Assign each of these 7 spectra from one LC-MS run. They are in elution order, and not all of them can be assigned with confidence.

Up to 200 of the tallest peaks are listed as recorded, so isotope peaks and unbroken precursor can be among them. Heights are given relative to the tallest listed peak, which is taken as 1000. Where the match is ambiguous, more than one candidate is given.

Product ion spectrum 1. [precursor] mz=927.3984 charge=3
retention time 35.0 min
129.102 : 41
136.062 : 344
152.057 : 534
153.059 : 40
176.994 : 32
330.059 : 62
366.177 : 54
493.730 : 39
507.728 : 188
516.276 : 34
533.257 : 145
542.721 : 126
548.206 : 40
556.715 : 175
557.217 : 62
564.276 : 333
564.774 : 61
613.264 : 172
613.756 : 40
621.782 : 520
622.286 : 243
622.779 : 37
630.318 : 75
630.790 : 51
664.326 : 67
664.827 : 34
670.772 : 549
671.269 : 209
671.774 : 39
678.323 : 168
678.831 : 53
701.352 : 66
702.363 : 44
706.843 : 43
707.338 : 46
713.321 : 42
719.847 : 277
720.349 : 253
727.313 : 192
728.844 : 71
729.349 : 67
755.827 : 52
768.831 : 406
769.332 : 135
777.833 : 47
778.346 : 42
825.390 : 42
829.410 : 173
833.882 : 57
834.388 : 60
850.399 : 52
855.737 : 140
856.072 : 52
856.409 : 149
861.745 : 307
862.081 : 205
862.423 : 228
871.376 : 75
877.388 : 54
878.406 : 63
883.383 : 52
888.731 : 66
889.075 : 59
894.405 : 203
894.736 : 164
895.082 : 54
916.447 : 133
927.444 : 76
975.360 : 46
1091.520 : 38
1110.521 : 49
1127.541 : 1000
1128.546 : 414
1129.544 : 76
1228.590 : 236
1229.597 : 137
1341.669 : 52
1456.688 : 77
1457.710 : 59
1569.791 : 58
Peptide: S(+79.97)RSHTS(+79.97)EGAHLDITPNSGAAGNSAGPK with an M+1 precursor
How sure: very weak, 35%
Not ruled out: S(+79.97)RS(+79.97)HTSEGAHLDITPNSGAAGNSAGPK with an M+1 precursor, very weak, 20%; S(+79.97)RSHT(+79.97)SEGAHLDITPNSGAAGNSAGPK with an M+1 precursor, very weak, 15%; SRS(+79.97)HTS(+79.97)EGAHLDITPNSGAAGNSAGPK with an M+1 precursor, very weak, 10%; other, very weak, 20%
Fragment annotation (first sequence):
  129.102 y_1-18
  366.177 int HLD
  548.206 b_4
  556.715 b_10-98^2+
  557.217 b_10-98^2+ 13C
  564.276 y_13^2+
  564.774 y_13^2+ 13C
  613.264 b_11-98^2+
  630.318 y_7
  670.772 b_12-98^2+
  671.269 b_12-98^2+ 13C
  671.774 b_12-98^2+ 13C2
  701.352 y_8
  719.847 y_16-18^2+
  720.349 y_16-18^2+ 13C
  727.313 b_13-98^2+
  728.844 y_16^2+
  729.349 y_16^2+ 13C
  777.833 b_14-98^2+
  829.410 y_10
  883.383 b_16-98^2+
  894.405 parent-98^3+
  894.736 parent-98^3+ 13C
  916.447 y_11
  975.360 b_9-98
  1110.521 y_13-17
  1127.541 y_13
  1128.546 y_13 13C
  1129.544 y_13 13C2
  1228.590 y_14
  1229.597 y_14 13C
  1341.669 y_15
  1456.688 y_16
  1569.791 y_17

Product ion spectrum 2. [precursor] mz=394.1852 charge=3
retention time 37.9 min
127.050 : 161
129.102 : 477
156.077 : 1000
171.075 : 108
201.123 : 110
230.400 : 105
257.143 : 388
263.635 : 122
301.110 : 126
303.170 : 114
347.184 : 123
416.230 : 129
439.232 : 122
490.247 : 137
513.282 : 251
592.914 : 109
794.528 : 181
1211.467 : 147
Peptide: TS(+79.97)PSKSPFLH
How sure: moderate, 65%
Not ruled out: T(+79.97)SPSKSPFLH, very weak, 10%; TSPSKS(+79.97)PFLH, very weak, 5%; other, very weak, 20%
Fragment annotation (first sequence):
  156.077 y_1
  171.075 b_2-98
  257.143 y_4^2+
  416.230 y_3
  513.282 y_4

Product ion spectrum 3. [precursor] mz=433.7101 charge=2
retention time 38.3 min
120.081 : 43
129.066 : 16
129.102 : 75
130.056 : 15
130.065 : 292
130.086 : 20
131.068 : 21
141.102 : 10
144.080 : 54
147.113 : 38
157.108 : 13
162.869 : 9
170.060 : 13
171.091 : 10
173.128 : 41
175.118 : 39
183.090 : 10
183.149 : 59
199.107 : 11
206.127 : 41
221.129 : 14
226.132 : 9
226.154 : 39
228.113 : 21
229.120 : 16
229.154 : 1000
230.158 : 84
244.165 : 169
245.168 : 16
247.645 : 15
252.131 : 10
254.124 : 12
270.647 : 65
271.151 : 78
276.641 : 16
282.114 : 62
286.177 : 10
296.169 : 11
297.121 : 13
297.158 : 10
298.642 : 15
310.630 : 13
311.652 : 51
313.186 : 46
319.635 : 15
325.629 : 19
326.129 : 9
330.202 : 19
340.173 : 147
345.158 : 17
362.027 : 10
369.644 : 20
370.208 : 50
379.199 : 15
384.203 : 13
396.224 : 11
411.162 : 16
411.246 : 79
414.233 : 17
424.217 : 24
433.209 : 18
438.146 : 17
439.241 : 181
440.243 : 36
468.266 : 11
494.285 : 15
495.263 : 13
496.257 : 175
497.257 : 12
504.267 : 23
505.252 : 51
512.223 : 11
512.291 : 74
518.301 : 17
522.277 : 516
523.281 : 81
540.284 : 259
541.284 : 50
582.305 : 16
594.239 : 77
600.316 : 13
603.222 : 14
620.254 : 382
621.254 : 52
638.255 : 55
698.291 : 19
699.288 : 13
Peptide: RNS(+79.97)VTPL
How sure: strong, 95%
Chemical formula: C33H60N11O14P
Bond coverage: 4 of 6
From protein: 6-phosphofructo-2-kinase/fructose-2,6-bisphosphatase 3 (PFKFB3, Q16875)
Location: 459-465
Order taken from the database: R1-N2, P6-L7
Fragment annotation:
  199.107 int TP
  229.154 y_2
  230.158 y_2 13C
  254.124 b_2-17
  270.647 b_5-98^2+
  271.151 b_2
  310.630 b_5-18^2+
  319.635 b_5^2+
  330.202 y_3
  340.173 b_3-98
  438.146 b_3
  439.241 b_4-98
  440.243 b_4-98 13C
  540.284 b_5-98
  541.284 b_5-98 13C
  620.254 b_5-18
  621.254 b_5-18 13C
  638.255 b_5

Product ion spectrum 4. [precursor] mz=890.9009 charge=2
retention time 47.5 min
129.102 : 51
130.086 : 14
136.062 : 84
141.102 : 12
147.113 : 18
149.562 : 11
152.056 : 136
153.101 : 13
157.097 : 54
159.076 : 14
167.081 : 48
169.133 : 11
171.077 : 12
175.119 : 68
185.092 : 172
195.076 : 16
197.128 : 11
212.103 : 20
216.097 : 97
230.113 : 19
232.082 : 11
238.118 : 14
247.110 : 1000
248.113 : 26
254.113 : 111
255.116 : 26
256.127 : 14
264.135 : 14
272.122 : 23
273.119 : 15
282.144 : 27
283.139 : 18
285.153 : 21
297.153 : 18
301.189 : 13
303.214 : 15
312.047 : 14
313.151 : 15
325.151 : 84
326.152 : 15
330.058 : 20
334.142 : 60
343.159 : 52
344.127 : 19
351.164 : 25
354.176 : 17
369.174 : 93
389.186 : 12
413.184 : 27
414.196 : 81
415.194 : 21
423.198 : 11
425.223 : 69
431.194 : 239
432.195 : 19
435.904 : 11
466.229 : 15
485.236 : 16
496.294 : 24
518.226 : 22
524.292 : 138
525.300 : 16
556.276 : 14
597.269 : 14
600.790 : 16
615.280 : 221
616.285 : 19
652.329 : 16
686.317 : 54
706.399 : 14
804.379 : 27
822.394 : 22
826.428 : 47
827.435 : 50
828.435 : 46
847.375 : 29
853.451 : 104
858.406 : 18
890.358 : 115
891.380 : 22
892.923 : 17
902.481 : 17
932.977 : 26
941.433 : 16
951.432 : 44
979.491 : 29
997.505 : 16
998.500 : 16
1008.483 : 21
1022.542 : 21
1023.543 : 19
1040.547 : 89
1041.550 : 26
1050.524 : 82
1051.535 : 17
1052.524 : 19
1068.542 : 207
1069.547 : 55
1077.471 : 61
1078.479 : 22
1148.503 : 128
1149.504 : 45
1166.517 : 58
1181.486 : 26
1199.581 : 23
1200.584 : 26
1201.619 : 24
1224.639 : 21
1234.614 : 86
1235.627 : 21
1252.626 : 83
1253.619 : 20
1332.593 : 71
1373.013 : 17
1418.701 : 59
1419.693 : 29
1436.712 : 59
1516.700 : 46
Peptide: RAQS(+79.97)VSLEGSAPSPSPM
How sure: strong, 95%
Chemical formula: C70H118N21O29PS
Bond coverage: 7 of 16
From protein: RAS guanyl-releasing protein 2 (RASGRP2, Q7LDG7)
Location: 551-567
Order taken from the database: R1-E8, G9-S10, P16-M17
Fragment annotation:
  157.097 int PS-28
  159.076 int SA
  167.081 int PS-18
  185.092 int PS
  216.097 int GSA
  238.118 int SAP-18
  247.110 y_2
  248.113 y_2 13C
  254.113 int SPS-18
  255.116 int SPS-18 13C
  256.127 int SAP
  264.135 int PSP-18
  272.122 int SPS
  282.144 int PSP
  313.151 int GSAP
  334.142 y_3
  343.159 int SAPS
  369.174 int PSPS
  413.184 y_4-18
  425.223 b_4-98
  431.194 y_4
  432.195 y_4 13C
  466.229 int PSPSP
  518.226 y_5
  524.292 b_5-98
  525.300 b_5-98 13C
  597.269 y_6-18
  615.280 y_6
  616.285 y_6 13C
  686.317 y_7
  804.379 b_7-18
  853.451 b_8-98
  951.432 b_8
  997.505 b_10-98
  998.500 b_10-98 13C
  1068.542 b_11-98
  1069.547 b_11-98 13C
  1077.471 b_10-18
  1078.479 b_10-18 13C
  1148.503 b_11-18
  1149.504 b_11-18 13C
  1166.517 b_11
  1252.626 b_13-98
  1253.619 b_13-98 13C
  1332.593 b_13-18
  1436.712 b_15-98

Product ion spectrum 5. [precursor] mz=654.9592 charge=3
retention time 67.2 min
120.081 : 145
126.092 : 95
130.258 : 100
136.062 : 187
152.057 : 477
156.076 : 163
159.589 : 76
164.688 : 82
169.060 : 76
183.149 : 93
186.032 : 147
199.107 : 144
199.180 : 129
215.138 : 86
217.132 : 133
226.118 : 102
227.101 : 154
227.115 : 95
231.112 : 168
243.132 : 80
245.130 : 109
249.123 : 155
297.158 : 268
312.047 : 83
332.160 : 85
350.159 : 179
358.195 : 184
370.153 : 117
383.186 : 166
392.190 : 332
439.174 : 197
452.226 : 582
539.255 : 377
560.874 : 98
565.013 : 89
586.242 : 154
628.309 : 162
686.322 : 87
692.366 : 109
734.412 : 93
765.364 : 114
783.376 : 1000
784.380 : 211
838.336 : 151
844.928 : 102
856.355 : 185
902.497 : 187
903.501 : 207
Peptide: MQDSS(+79.97)PVELLPFSPQAH
How sure: moderate, 70%
Not ruled out: MQDS(+79.97)SPVELLPFSPQAH, very weak, 20%
From protein: Uncharacterized protein C15orf39 (C15orf39, Q6ZRI6)
Location: 104-120
Fragment annotation (first sequence):
  120.081 imm. F
  156.076 y_1
  227.115 y_2
  332.160 int PFS
  383.186 y_7-18^2+
  392.190 y_7^2+
  452.226 y_4
  539.255 y_5
  628.309 int PFSPQA
  686.322 y_6
  765.364 y_7-18
  783.376 y_7
  784.380 y_7 13C
  856.355 b_8-98

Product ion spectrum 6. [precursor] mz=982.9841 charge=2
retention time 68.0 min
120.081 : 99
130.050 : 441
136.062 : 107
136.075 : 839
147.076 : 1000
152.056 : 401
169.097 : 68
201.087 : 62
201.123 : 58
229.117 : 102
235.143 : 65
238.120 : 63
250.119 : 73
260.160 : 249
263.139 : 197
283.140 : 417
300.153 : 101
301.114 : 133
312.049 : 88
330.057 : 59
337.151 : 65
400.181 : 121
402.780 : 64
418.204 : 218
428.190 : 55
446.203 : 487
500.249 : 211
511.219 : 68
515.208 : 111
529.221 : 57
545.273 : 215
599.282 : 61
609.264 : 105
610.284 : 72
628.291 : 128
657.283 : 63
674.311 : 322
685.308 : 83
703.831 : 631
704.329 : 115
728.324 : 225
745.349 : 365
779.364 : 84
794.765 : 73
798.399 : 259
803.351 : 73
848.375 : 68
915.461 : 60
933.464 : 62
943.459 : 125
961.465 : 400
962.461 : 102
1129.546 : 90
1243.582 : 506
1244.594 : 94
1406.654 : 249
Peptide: LDNGQ(+0.98)VGLYPANYVEAIQ
How sure: weak, 55%
Not ruled out: LDN(+0.98)GQVGLYPANYVEAIQ, weak, 40%
From protein: Protein kinase C and casein kinase substrate in neurons protein 2 (PACSIN2, Q9UNF0)
Location: 469-486
Fragment annotation (first sequence):
  130.050 y_1-17
  136.075 imm. Y
  147.076 y_1
  169.097 int PA
  201.087 int EA
  201.123 a_2
  229.117 b_2
  235.143 int YV-28
  260.160 y_2
  263.139 int YV
  283.140 int PAN
  300.153 int VEA
  301.114 int NGQ(+0.98)
  400.181 b_4
  446.203 int YPAN
  511.219 b_5-18
  529.221 b_5
  545.273 int PANYV
  610.284 b_6-18
  628.291 b_6
  674.311 int PANYVE
  685.308 b_7
  798.399 b_8
  933.464 a_9
  943.459 b_9-18
  961.465 b_9
  962.461 b_9 13C
  1129.546 b_11
  1243.582 b_12
  1244.594 b_12 13C
  1406.654 b_13

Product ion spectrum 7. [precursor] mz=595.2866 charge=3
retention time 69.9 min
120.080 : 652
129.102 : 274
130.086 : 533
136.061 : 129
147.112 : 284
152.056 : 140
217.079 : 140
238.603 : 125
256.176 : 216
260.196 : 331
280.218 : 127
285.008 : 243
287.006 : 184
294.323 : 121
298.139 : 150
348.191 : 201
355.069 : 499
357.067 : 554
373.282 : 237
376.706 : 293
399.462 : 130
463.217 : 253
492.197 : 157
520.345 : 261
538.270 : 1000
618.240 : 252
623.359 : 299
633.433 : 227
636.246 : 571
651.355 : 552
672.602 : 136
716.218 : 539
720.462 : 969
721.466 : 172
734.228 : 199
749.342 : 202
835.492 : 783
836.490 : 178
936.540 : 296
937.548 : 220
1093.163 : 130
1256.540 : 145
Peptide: RVS(+79.97)S(+79.97)SGLTDSLFILK with an M+1 precursor
How sure: strong, 85%
Not ruled out: RVS(+79.97)SS(+79.97)GLTDSLFILK with an M+1 precursor, very weak, 5%; RVSS(+79.97)S(+79.97)GLTDSLFILK with an M+1 precursor, very weak, 5%
Chemical formula: C72H125N19O29P2
Bond coverage: 10 of 14
From protein: DENN domain-containing protein 1B (DENND1B, Q6P3S1)
Location: 650-664
Order taken from the database: R1-V2, S3-G6
Fragment annotation (first sequence):
  120.080 b_2-17^2+
  129.102 y_1-18
  130.086 y_1-17
  147.112 y_1
  217.079 int TD
  256.176 b_2
  260.196 y_2
  348.191 int SLF
  373.282 y_3
  463.217 int DSLF
  492.197 b_4-98
  520.345 y_4
  633.433 y_5
  636.246 b_6-98
  716.218 b_6-18
  720.462 y_6
  721.466 y_6 13C
  734.228 b_6
  835.492 y_7
  836.490 y_7 13C
  936.540 y_8
  937.548 y_8 13C

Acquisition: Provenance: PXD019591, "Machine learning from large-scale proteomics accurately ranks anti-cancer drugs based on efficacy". Origin (species): Homo sapiens. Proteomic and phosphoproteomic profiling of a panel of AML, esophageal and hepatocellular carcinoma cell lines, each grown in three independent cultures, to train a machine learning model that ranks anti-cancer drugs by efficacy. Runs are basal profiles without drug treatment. Sample conditions: material: cancer cell line. The digest was prepared with trypsin. Acquisition: HCD on Q Exactive Plus.